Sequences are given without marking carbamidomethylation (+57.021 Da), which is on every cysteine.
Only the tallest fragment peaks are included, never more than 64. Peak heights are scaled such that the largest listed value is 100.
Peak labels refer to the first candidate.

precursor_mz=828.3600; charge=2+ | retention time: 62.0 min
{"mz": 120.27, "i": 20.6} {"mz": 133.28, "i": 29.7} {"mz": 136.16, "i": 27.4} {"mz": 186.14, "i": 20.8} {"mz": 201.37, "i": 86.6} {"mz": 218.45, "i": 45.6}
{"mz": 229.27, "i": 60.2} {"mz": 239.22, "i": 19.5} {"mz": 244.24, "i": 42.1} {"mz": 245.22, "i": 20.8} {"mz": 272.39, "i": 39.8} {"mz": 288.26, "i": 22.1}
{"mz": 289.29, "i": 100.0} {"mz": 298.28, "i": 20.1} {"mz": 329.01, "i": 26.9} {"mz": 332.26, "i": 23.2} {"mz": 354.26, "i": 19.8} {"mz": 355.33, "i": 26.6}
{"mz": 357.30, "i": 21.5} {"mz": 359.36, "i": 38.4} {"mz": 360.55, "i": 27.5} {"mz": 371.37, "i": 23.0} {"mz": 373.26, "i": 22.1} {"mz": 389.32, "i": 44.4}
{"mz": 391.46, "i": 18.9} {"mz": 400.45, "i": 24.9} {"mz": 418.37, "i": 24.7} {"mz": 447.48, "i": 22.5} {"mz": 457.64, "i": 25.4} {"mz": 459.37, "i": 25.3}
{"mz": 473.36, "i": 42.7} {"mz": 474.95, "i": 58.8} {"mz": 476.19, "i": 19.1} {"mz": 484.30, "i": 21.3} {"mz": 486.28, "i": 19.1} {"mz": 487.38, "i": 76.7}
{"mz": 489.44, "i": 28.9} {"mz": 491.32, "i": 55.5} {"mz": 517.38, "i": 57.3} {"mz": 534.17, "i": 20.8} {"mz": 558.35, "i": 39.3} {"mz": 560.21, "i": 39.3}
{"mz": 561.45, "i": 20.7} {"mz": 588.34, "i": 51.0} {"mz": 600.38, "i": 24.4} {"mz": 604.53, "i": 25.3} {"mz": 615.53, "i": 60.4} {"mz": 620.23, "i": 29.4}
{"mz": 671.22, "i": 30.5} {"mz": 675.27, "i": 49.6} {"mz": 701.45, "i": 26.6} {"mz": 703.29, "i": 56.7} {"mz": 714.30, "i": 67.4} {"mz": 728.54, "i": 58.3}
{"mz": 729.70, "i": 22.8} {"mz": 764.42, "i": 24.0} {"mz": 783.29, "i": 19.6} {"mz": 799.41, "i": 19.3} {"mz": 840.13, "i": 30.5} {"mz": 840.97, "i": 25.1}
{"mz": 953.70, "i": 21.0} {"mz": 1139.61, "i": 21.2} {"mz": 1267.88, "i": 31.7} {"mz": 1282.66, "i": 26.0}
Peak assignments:
mz,ion
354.26,y3
491.32,y4
953.70,y8
1139.61,y9
1267.88,y11
714.30,y12 2+
229.27,b2
389.32,b3
517.38,b5
703.29,b6
473.36,y4-H2O
371.37,b3-H2O
201.37,a2
418.37,a4
489.44,a5
120.27,Imm-F
136.16,Imm-Y
Top hit: VECGAWIGYEHTSF [99%]
Formula: C75H102N18O23S; Calculated monoisotopic mass: 1654.7086 Da; Share of listed intensity explained: 31%; Bonds covered: 6 of 13; Protein match: Beta-crystallin A1 (Cryba1, P02525); Measured neutral mass: 1654.705 Da; Order not shown by the fragments: V1-E2, G4-A5, I7-E10, T12-F14

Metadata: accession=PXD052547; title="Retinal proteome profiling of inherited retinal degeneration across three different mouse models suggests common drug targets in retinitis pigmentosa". Species sampled: Mus musculus. Protein cleavage by trypsin. The peptide ions were fragmented by HCD; the mass spectrometer was Orbitrap Fusion Lumos. MS2 resolution: low (0.5 m/z tolerance).